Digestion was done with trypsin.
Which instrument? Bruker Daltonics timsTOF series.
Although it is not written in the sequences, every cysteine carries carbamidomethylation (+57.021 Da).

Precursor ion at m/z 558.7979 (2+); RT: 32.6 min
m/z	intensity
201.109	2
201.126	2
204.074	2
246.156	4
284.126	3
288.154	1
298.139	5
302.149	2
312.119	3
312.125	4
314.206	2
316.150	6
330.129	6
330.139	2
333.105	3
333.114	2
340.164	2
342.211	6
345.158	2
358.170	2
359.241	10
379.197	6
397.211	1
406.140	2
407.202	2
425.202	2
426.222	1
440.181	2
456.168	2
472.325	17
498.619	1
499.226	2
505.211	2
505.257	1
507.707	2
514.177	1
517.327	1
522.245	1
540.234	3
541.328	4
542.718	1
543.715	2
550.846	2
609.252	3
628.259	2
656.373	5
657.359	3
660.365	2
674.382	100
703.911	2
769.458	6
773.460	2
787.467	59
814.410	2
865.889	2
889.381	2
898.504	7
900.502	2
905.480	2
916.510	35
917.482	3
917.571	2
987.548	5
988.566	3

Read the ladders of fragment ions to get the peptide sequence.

Precursor m/z = 558.7979, charge = 2+, neutral mass = 1115.581 Da.

y series read C-terminus first; origin at water plus a proton (19.018):
y2 246.156: +227.138 = a gap that could be A + R, or L/I + N, or Q + V
y3 359.241: +113.085 = L/I
y4 472.325: +113.084 = L/I
y6 674.382: +202.057 = a gap that could be D + S
y7 787.467: +113.085 = L/I
y8 916.510: +129.043 = E
y9 987.548: +71.038 = A
What is left from the last y ion to MH+: 129.04 = E

Result: EAEL<202.057>LL<227.138>, incomplete where a mass is shown. Any L could be I.

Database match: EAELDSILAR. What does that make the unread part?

The gap of 202.057 is DS, calculated 202.059.
The gap of 227.138 is AR, calculated 227.138.
Its calculated mass is 1115.582 Da, and the precursor gives 1115.581.

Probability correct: 99%
Annotation: 246.156 y2, 359.241 y3, 472.325 y4, 674.382 y6, 787.467 y7, 916.510 y8, 987.548 y9, 330.129 b3, 342.211 y3-17, 656.373 y6-18, 657.359 y6-17, 769.458 y7-18, 898.504 y8-18, 312.119 b3-18, 425.202 b4-18, 540.234 b5-18, 298.139 LDS-18 internal, 314.206 SIL internal, 316.150 LDS internal